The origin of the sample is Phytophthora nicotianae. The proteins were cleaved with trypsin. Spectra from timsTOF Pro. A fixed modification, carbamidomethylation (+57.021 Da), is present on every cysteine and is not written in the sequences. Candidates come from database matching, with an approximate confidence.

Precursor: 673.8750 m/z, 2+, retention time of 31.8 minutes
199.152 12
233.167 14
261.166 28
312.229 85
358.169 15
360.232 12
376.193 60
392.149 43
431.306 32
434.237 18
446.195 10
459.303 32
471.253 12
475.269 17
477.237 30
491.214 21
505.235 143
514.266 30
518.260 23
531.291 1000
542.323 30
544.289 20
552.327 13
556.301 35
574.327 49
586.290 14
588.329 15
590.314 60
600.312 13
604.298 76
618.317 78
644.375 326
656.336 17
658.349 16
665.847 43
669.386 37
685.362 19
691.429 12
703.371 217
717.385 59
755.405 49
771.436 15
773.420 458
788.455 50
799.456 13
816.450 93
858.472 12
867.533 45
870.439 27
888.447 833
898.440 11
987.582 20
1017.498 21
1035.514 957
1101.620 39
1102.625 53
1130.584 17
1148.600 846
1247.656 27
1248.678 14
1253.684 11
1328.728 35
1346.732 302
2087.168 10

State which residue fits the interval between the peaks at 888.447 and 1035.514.
The match is phenylalanine (F): gap 147.067, residue mass 147.068.

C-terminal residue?
Arginine, symbol R.

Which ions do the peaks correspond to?
434.237	y4
531.291	y5 +P
644.375	y6 +I
773.420	y7 +E
888.447	y8 +D
1035.514	y9 +F
518.260	y9(2+)
1148.600	y10 +L
1247.656	y11 +V
312.229	b3 +VVL
459.303	b4 +F
574.327	b5 +D
703.371	b6 +E
816.450	b7 +I
514.266	y5-NH3
755.405	y7-H2O
870.439	y8-H2O
1017.498	y9-H2O
1130.584	y10-H2O
685.362	b6-H2O
431.306	a4
788.455	a7
1346.732	p
360.232	internal VLF
392.149	internal FDE
505.235	internal LFDE

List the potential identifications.
1) VVLFDEIPSTAR	99%

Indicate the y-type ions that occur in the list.
y4, y5, y6, y7, y8, y9, y10 and y11.

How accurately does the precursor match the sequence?
Referenced to the computed m/z of 673.8694, the error is +8.4 ppm.

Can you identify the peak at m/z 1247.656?
For m/z 1247.656, the assignment is y11: the last 11 residues (VLFDEIPSTAR), charge 1+.

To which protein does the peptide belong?
EF-hand domain-containing protein (L915_18596, W2FV70), residues 149 to 160; it is shared, with other genes numbering 2.